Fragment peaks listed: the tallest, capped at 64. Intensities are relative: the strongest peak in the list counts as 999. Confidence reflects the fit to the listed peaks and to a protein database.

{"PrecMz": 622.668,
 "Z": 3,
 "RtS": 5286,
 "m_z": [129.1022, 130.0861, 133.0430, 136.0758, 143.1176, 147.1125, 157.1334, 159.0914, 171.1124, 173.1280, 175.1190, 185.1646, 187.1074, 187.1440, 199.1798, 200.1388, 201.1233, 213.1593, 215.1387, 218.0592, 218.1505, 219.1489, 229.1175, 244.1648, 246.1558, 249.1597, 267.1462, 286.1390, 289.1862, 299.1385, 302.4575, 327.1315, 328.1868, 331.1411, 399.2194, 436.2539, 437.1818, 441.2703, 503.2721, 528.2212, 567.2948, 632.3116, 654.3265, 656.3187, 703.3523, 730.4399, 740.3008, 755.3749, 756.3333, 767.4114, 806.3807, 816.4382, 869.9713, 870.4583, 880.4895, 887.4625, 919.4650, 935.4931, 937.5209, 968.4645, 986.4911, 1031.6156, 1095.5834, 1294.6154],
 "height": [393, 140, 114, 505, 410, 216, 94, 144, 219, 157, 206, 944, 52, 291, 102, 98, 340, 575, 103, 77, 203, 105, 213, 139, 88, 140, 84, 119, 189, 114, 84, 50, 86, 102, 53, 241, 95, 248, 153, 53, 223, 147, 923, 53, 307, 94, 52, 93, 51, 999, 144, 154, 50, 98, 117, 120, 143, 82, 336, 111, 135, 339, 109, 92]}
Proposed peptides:
* IVLDIGC[Carbamidomethyl]GTGILSMFAAK [0.99]
Elemental formula: C83H140N20O24S2
Theoretical neutral mass: 1864.9791 Da
Intensity explained: 63%
Cleavages seen: 12 of 17
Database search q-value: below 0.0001
Annotated peaks:
- y1-H2O, 129.1022
- y1-NH3, 130.0861
- immonium C(cam), 133.0430
- internal IG-CO, 143.1176
- y1, 147.1125
- internal IG, 171.1124
- a2, 185.1646
- y2-H2O, 200.1388
- y2-NH3, 201.1233
- b2, 213.1593
- internal GC[Carbamidomethyl], 218.0592
- y2, 218.1505
- internal LD, 229.1175
- internal DIG, 286.1390
- y3, 289.1862
- internal VLD, 328.1868
- internal IGC[Carbamidomethyl], 331.1411
- y4, 436.2539
- internal SMFA, 437.1818
- b4, 441.2703
- y5, 567.2948
- y6, 654.3265
- y7, 767.4114
- y8, 880.4895
- y9, 937.5209
- b10, 986.4911
- y11, 1095.5834
- y13-H2O, 1294.6154

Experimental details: Organism(s): Nasonia vitripennis. Proteins were proteolysed with trypsin. Data were collected on Q Exactive HF.